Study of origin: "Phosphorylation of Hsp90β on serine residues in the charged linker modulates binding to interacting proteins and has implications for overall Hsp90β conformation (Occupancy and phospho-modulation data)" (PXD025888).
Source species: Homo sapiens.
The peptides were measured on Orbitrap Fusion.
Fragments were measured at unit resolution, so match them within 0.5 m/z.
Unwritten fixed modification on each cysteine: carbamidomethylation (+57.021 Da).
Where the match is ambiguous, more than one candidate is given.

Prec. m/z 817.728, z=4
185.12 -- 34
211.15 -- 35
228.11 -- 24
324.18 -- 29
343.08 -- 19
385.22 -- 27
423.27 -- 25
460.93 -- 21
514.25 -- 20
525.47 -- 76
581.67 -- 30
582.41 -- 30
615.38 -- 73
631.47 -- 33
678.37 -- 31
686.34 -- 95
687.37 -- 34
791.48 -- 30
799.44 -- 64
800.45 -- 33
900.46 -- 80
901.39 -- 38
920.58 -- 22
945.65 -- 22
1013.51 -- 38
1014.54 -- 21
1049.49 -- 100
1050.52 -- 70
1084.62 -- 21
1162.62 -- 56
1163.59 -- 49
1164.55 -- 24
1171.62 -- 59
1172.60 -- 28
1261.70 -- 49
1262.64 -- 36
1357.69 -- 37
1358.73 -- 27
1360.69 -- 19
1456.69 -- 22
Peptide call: K[+8.0142]GGISNILEELVVQPLLVSVSALTLATETVR[+10.0083]
Probability correct: 0.99
Chemical formula: C133[13C]12H253N31[15N]6O46 | Calculated mass: 3266.8820 Da | Matched intensity: 85% | Bond coverage: 19 of 30 | Observed mass: 3266.883 Da | Stretches of unproven order: K1-I7, Q14-L17, S19-V20, T29-V30
Labelled peaks: 185.12 (y1) | 385.22 (y3) | 423.27 (a5) | 460.93 (b9++) | 514.25 (y4) | 525.47 (b10++) | 581.67 (b11++) | 615.38 (y5) | 631.47 (b12++) | 678.37 (b7) | 686.34 (y6) | 687.37 (y6 isotope) | 791.48 (b8) | 799.44 (y7) | 800.45 (y7 isotope) | 900.46 (y8) | 901.39 (y8 isotope) | 920.58 (b9) | 945.65 (y18-H2O++) | 1013.51 (y9) | 1014.54 (y9 isotope) | 1049.49 (b10 or b20++) | 1084.62 (y10) | 1162.62 (b11) | 1163.59 (b11 isotope) | 1171.62 (y11) | 1172.60 (y11 isotope) | 1261.70 (b12) | 1262.64 (b12 isotope) | 1357.69 (y13) | 1358.73 (y13 isotope) | 1360.69 (b13) | 1456.69 (y14)